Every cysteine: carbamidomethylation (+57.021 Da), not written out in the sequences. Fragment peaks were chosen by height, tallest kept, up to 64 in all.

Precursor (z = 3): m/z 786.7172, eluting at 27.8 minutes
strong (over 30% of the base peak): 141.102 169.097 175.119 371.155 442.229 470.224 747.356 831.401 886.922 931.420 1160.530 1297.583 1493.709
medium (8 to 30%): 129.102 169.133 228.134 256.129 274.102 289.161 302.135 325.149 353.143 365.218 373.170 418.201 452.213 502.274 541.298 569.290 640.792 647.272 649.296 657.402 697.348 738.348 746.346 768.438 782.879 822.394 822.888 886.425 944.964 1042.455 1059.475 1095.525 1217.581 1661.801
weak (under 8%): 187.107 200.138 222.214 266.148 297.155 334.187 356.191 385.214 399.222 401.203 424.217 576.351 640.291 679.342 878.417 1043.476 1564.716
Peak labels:
175.119,y1
289.161,y2
418.201,y3
647.272,y5
746.346,y6
931.420,y8
1059.475,y9
1160.530,y10
1297.583,y11
649.296,y11^2
1493.709,y13
747.356,y13^2
782.879,y14^2
1661.801,y15
831.401,y15^2
944.964,y17^2
1095.525,y20^2
169.097,b2
256.129,b3
371.155,b4
470.224,b5
569.290,b6
697.348,b7
1042.455,y9-NH3
640.291,y11-H2O^2
738.348,y13-H2O^2
822.394,y15-H2O^2
822.888,y15-NH3^2
886.425,y16-H2O^2
886.922,y16-NH3^2
353.143,b4-H2O
452.213,b5-H2O
679.342,b7-H2O
141.102,a2
228.134,a3
442.229,a5
541.298,a6
266.148,internal-PAP
274.102,internal-ASD
297.155,internal-QPA
302.135,internal-SDV
334.187,internal-PVH
365.218,internal-PAPV
373.170,internal-ASDV
401.203,internal-SDVV
502.274,internal-PAPVH
640.792,y11-H2O^2 13C
Sequence: PASDVVQPAPVHTQGQVNDENR
Estimated confidence: almost certain
Competing matches: none found
Mods: none
Chemical formula: C98H156N32O36
Monoisotopic mass: 2357.1360 Da
Mass error: -2.6 ppm
Bonds covered: 17 of 21
Protein: Protein LSM14 homolog B (Lsm14b, Q8CGC4)
Location: 196-217
Taxon: Mus musculus
Neutral mass: 2357.130 Da

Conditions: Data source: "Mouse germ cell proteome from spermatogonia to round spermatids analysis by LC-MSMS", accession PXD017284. Origin (species): Mus musculus. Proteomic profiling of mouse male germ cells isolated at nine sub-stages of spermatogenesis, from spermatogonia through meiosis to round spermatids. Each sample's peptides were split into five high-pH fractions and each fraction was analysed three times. Conditions of this sample: material: male germ cells; time: round spermatids; fraction: fraction 1. Cleavage enzyme: trypsin. The measurements used Q Exactive HF as the mass spectrometer and HCD for fragmentation.